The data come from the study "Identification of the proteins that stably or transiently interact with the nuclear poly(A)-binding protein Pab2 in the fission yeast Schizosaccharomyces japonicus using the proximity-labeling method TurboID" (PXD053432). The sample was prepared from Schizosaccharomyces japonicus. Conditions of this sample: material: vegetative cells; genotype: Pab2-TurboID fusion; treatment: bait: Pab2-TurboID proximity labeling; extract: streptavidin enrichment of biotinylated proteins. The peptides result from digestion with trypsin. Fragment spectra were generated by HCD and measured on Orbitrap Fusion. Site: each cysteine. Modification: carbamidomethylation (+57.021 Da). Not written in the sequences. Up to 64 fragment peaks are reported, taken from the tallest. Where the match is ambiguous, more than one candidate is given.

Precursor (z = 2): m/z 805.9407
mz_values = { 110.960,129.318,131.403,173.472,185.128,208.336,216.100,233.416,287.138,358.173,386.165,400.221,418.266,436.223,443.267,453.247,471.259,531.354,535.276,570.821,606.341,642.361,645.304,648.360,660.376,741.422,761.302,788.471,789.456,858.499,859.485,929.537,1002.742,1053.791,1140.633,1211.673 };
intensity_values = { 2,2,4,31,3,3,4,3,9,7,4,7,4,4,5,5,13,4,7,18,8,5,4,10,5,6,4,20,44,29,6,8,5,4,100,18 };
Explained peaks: 535.276 is y5; 648.360 is y6 +L; 858.499 is y8 +PI; 929.537 is y9 +A; 1140.633 is y11 +PN; 570.821 is y11++; 1211.673 is y12 +A; 606.341 is y12++; 185.128 is b2 +LA; 400.221 is b4 +SQ; 471.259 is b5 +A; 453.247 is b5-H2O; 443.267 is a5; 216.100 is int. SQ; 287.138 is int. ASQ; 358.173 is int. ASQA
Candidate sequences:
- LASQAPNAPILGTTEK, probability 90%
Monoisotopic mass: 1609.8675 Da | Share of listed intensity explained: 60% | From protein: Translation elongation factor EF-1 gamma subunit (SJAG_02017, B6JZH7) | Termini: one end was not made by the enzyme | Order taken from the database: L1-A2, S3-Q4, P6-N7, P9-I10, G12-K16